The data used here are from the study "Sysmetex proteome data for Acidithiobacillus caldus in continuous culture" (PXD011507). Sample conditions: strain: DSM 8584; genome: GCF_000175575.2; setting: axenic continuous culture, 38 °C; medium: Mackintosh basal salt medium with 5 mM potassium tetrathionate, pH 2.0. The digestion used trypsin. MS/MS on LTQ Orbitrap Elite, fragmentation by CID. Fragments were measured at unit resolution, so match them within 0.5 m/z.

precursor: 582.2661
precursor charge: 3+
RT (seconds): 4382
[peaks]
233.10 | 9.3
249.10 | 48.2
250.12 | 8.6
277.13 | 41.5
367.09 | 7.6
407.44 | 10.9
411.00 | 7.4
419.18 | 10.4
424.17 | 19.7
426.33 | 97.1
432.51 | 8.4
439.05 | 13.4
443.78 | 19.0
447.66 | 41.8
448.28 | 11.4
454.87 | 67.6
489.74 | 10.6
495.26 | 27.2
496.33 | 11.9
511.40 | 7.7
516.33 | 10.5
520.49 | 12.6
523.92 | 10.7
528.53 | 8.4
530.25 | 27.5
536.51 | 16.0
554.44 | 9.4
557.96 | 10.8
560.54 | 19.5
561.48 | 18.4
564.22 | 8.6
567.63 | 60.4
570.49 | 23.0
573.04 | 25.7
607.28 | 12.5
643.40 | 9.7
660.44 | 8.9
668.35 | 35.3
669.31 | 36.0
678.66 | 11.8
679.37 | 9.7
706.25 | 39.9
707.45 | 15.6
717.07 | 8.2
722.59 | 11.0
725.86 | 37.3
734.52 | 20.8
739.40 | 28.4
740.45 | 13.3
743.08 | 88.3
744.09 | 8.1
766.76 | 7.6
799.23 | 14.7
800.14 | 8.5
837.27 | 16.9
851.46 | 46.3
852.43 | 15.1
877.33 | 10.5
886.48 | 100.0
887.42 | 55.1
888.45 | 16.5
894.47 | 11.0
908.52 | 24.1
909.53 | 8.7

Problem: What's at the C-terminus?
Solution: Residue: lysine (K).

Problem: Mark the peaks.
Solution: 233.10 a2 | 407.44 y3 | 419.18 b7 2+ | 426.33 y7 2+ | 447.66 b8 2+ | 454.87 y8 2+ | 511.40 y9-H2O 2+ | 520.49 y9 2+ | 607.28 y5 | 706.25 b6 | 743.08 y13 2+ | 837.27 b7 | 851.46 y7 | 852.43 y7 isotope | 894.47 b8 | 908.52 y8 | 909.53 y8 isotope

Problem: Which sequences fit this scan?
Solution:
- MEAMENMGPFAEFLK (99%)